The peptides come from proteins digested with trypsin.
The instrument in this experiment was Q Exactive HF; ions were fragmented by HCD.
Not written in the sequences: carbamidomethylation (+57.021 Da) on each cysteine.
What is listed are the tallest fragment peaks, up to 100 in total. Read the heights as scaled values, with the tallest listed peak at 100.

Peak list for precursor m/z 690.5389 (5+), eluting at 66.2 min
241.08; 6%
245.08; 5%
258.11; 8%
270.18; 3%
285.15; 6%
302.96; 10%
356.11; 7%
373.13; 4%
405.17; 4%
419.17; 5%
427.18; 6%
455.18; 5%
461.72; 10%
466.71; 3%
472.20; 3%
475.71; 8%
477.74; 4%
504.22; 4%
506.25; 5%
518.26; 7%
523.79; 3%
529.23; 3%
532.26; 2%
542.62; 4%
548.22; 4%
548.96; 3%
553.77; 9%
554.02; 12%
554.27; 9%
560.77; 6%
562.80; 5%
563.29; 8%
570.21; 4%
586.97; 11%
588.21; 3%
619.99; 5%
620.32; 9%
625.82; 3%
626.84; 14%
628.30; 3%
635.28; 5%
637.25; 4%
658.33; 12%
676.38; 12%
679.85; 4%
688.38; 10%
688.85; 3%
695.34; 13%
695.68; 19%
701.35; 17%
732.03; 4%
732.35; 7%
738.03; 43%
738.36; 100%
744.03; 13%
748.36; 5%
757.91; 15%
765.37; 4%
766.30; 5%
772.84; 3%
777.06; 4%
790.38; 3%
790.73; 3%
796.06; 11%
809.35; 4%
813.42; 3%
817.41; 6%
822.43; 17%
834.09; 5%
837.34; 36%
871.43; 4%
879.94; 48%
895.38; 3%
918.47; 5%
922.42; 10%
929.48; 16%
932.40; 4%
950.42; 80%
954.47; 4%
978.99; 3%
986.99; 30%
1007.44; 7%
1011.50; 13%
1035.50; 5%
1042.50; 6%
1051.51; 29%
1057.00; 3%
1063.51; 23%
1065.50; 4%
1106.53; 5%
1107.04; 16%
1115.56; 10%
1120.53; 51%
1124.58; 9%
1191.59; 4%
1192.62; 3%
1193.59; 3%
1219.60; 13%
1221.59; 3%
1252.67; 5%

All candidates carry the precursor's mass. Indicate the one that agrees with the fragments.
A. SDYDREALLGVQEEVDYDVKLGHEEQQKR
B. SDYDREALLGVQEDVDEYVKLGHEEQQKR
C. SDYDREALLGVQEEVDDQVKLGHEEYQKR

B, sequence SDYDREALLGVQEDVDEYVKLGHEEQQKR. Ion types: b and y; matched: 31 for A, 37 for B and 21 for C.

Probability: 99%
Identified fragments: y5 688.38, y6 817.41, y7 954.47, y7²⁺ 477.74, y8 1011.50, y8²⁺ 506.25, y9 1124.58, y9²⁺ 562.80, y10 1252.67, y10²⁺ 626.84, y11²⁺ 676.38, y12²⁺ 757.91, y13²⁺ 822.43, y14²⁺ 879.94, y14³⁺ 586.97, y15²⁺ 929.48, y15³⁺ 619.99, y16²⁺ 986.99, y16³⁺ 658.33, y17²⁺ 1051.51, y17³⁺ 701.35, y18²⁺ 1115.56, y18³⁺ 744.03, y19³⁺ 777.06, y20²⁺ 1193.59, y20³⁺ 796.06, b5 637.25, b6 766.30, b7 837.34, b7²⁺ 419.17, b8 950.42, b8²⁺ 475.71, b9 1063.51, b9²⁺ 532.26, b10 1120.53, b10²⁺ 560.77, b11 1219.60, y9-NH3²⁺ 554.27, y13-H2O²⁺ 813.42, y14-NH3²⁺ 871.43, y17-H2O²⁺ 1042.50, y18-H2O²⁺ 1106.53, y18-NH3²⁺ 1107.04, b8-H2O 932.40, b8-H2O²⁺ 466.71, a7 809.35, ED internal 245.08, QE internal 258.11, LGV internal 270.18, GVQ internal 285.15, QED internal 373.13, VQED internal 472.20, y15³⁺ 13C 620.32